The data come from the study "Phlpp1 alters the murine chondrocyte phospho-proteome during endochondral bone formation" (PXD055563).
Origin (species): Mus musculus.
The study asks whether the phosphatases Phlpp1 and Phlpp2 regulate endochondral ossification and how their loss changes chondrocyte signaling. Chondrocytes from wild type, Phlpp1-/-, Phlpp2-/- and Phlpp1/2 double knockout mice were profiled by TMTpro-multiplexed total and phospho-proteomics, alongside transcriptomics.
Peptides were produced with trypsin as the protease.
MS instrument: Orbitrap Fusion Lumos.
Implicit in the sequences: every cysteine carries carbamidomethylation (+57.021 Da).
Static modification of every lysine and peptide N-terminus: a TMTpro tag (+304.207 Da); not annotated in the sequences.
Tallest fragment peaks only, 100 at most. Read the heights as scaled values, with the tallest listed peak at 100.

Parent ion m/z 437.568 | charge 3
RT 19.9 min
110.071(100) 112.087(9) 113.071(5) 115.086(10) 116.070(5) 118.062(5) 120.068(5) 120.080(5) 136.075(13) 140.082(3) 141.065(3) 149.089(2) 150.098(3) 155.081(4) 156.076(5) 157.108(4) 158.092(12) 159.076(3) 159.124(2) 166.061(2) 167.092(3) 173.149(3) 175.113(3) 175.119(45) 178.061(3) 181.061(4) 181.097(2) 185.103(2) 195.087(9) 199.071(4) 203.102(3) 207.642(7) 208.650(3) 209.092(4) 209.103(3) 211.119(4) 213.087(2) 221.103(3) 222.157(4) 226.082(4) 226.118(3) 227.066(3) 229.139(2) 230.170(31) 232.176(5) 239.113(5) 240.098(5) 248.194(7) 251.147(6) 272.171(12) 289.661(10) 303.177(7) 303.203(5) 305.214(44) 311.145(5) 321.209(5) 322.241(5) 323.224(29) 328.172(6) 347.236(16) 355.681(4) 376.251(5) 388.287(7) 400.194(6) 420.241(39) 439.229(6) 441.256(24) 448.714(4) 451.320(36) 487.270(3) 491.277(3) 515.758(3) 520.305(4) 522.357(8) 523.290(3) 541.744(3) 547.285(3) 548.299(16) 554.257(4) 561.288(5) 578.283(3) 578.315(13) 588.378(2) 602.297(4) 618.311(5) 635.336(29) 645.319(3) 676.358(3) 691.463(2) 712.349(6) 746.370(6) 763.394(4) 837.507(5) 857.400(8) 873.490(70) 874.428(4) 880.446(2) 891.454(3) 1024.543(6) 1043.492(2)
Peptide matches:
1) DQQGHLH[Oxidation]R, 90%
Modifications: oxidation on H7 | Elemental formula: C48[13C]7H88N18[15N]2O17 | Calculated mass: 1309.6812 Da | Bond coverage: 7 of 7 | Order taken from the database: none
Annotation:
- imm. H, 110.071
- imm. R-NH3, 112.087
- y2-NH3 2+, 156.076
- y1-H2O, 157.108
- y1-NH3, 158.092
- y1, 175.119
- y4 2+, 289.661
- whole tag, 305.214
- y2-NH3, 311.145
- y2, 328.172
- b1, 420.241
- y3, 441.256
- a2, 520.305
- b2, 548.299
- y4-NH3, 561.288
- y4, 578.315
- y5-NH3, 618.311
- y5, 635.336
- b3, 676.358
- y6-NH3, 746.370
- y6, 763.394
- y7-NH3, 874.428
- y7, 891.454